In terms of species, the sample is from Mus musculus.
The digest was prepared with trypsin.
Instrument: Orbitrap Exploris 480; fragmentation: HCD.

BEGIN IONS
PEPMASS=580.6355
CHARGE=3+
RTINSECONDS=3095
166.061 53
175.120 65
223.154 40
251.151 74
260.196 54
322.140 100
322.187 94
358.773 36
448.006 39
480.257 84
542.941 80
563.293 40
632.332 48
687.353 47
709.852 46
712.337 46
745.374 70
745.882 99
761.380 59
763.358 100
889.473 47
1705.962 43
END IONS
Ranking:
* LHAEELASKEQELSR: 90%
Modified residues: none
Calculated monoisotopic mass: 1738.8850 Da
Explained intensity: 53%
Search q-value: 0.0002
From protein: Golgin subfamily A member 4 (Golga4, Q91VW5)
Fragment assignments: 175.120 -> y1 | 632.332 -> y5 | 761.380 -> y6 | 889.473 -> y7 | 709.852 -> y12++ | 745.374 -> y13++ | 542.941 -> y14+++ | 251.151 -> b2 | 322.187 -> b3 | 223.154 -> a2 | 745.882 -> y13++ iso1